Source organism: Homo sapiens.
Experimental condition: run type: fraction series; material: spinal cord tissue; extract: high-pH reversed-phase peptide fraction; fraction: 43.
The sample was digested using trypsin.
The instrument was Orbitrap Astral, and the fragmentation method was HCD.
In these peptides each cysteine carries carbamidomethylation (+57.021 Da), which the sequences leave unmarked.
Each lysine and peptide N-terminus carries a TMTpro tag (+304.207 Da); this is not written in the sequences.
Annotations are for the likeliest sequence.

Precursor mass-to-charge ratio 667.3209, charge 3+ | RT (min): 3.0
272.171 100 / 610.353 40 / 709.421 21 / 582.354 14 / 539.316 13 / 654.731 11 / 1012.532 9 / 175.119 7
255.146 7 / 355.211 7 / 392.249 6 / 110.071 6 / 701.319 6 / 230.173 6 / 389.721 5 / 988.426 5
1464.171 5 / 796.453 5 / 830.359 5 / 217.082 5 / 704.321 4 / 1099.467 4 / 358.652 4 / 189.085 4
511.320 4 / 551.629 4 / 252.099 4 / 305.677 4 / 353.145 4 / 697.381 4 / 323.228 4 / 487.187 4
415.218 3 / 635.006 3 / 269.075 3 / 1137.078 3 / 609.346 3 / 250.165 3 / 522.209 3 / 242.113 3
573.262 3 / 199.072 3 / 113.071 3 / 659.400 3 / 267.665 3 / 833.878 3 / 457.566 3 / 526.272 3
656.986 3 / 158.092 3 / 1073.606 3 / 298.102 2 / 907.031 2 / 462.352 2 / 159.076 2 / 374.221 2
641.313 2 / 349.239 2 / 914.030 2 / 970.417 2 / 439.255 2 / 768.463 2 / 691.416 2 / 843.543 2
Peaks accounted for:
y1-NH3	158.092
internal GT	159.076
y1	175.119
internal SE-CO	189.085
internal SE-H2O	199.072
internal SE	217.082
y2-NH3	255.146
y2	272.171
b1	392.249
a2	511.320
b2	539.316
y5	573.262
a3	582.354
b3	610.353
b4-H2O	691.416
y6	701.319
b4	709.421
b5	796.453
y7	830.359
y9-H2O	970.417
y9	988.426
b7	1012.532
y10-H2O	1099.467
Possible sequences: {"SFAVSSEGTEQGEDPR": "99%"}
Mods: only the fixed ones | Calculated mass: 1998.9455 Da | Mass error: -2.3 ppm | Matched intensity: 65% | Bonds covered: 11 of 15 | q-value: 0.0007 | Precursor neutral mass: 1998.941 Da | Order not fixed by the main ion series: S6-E7, G8-T9, G12-D14